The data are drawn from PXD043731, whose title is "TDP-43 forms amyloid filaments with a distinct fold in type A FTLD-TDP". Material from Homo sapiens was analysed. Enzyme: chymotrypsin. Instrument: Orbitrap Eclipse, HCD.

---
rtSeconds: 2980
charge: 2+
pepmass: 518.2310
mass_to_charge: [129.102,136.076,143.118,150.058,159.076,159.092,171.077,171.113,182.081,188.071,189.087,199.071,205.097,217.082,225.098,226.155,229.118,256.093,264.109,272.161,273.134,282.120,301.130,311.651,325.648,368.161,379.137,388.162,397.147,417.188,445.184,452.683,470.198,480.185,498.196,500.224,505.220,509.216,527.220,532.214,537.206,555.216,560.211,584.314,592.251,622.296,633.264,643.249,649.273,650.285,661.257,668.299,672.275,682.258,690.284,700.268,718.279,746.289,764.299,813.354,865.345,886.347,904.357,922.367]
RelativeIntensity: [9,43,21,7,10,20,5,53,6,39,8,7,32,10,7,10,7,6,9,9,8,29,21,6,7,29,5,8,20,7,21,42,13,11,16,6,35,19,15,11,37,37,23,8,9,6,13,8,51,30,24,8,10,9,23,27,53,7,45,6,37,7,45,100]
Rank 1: LGTDGSHYW (near certain, 99%)
Modifications: none
Formula: C47H62N12O15
Error: +1.6 ppm
Share of listed intensity explained: 62%
Order not fixed by the main ion series: none
Identified fragments:
| m/z | ion |
|---|---|
| 205.097 | y1 |
| 368.161 | y2 |
| 505.220 | y3 |
| 592.251 | y4 |
| 649.273 | y5 |
| 764.299 | y6 |
| 865.345 | y7 |
| 922.367 | y8 |
| 171.113 | b2 |
| 272.161 | b3 |
| 668.299 | b7 |
| 746.289 | y6-H2O |
| 904.357 | y8-H2O |
| 452.683 | y8-H2O++ |
| 650.285 | b7-H2O |
| 325.648 | b7-H2O++ |
| 813.354 | b8-H2O |
| 143.118 | a2 |
| 159.076 | int. GT |
| 189.087 | int. TD-CO |
| 199.071 | int. TD-H2O |
| 217.082 | int. TD |
| 225.098 | int. SH |
| 264.109 | int. GSH-H2O |
| 273.134 | int. HY-CO |
| 282.120 | int. GSH |
| 301.130 | int. HY |
| 388.162 | int. SHY |
| 397.147 | int. DGSH |
| 445.184 | int. GSHY |
| 136.076 | Y immonium |
| 159.092 | W immonium |